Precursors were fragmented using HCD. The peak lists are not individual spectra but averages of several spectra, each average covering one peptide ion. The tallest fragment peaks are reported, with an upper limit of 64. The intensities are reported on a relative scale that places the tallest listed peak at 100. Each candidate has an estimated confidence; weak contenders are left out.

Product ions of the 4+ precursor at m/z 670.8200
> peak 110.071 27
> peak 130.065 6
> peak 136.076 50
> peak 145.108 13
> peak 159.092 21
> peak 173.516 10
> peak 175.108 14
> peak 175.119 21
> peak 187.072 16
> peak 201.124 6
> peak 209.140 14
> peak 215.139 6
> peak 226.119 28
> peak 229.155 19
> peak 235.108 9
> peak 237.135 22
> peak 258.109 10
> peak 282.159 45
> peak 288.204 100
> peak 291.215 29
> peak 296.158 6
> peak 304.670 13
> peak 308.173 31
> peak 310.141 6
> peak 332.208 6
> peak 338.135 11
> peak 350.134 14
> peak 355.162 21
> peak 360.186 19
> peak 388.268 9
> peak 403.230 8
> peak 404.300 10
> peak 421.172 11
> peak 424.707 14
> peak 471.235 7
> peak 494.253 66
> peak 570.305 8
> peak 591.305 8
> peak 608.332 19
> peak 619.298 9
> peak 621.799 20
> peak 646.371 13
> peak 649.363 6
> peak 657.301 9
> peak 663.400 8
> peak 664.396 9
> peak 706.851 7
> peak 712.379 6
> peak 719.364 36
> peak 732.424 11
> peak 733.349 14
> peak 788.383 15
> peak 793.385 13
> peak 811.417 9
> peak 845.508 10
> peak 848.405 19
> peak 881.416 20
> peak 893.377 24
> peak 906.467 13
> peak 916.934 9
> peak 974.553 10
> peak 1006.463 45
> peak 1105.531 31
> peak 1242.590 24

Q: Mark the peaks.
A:
- 288.204: y2
- 494.253: b2
- 136.076: imm(Y)
- 1006.463: y8
- 719.364: b4
- 308.173: b1
- 226.119: internal PQ
- 110.071: imm(H)
- 893.377: y7
- 1242.590: y10
- 237.135: internal VH
- 355.162: internal PQE
- 175.119: y1
- 159.092: imm(W)
- 621.799: y10++
- 881.416: y15++
- 848.405: b5
- 187.072: internal GE
- 209.140: internal VH-CO
- 350.134: internal GEY
- 733.349: y6
- 145.108: cleaved tag
- 421.172: internal AGEY
- 258.109: internal QE
- 916.934: y16++
- 235.108: internal YA
- 591.305: b3
- 403.230: y3
- 471.235: internal YAVH
- 706.851: y12++

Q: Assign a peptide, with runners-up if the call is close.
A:
* [iTRAQ4plex]-YWPQEAGEYAVHVLC[Carbamidomethyl]NSEDIR (very high)

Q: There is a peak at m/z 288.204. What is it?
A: m/z 288.204 is due to y2, that is, the last 2 residues (IR), charge 1+.

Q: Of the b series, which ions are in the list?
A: b1, b2, b3, b4 and b5.

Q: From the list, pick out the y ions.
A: y1, y2, y3, y6, y7, y8, y10, y12, y15 and y16.